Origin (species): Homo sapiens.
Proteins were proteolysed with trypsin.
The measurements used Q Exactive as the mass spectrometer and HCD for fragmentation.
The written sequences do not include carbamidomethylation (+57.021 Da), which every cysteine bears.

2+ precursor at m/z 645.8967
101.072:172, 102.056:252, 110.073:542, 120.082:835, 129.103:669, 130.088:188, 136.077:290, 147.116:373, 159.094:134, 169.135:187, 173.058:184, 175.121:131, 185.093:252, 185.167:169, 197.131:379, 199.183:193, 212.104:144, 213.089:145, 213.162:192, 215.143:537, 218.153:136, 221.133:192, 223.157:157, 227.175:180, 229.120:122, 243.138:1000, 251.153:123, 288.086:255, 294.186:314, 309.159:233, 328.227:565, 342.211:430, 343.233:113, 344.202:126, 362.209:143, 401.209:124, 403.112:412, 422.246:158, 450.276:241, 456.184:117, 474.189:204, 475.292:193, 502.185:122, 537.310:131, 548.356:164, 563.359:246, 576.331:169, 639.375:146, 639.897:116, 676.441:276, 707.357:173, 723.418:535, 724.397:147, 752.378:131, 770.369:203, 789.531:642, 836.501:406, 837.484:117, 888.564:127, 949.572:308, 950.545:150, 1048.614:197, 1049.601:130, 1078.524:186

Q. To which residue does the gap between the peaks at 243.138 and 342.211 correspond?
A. The residue matching the gap of 99.073 is valine (V), residue mass 99.068.

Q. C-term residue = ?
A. K, that is, lysine.

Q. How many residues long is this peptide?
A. It contains 11 residues.

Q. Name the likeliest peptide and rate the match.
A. LEVLLFTIQSK [0.99]

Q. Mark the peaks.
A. 101.072 Imm-Q, 102.056 Imm-E, 120.082 Imm-F, 129.103 y1-H2O, 130.088 y1-NH3, 147.116 y1, 215.143 a2, 243.138 b2, 342.211 b3, 344.202 y3-H2O, 362.209 y3, 475.292 y4, 576.331 y5, 723.418 y6, 836.501 y7, 949.572 y8

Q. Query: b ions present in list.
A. b2 and b3.

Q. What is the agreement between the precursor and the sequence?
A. Theoretical m/z 645.8870; mass error +15.0 ppm.

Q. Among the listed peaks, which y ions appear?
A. y1, y3, y4, y5, y6, y7 and y8.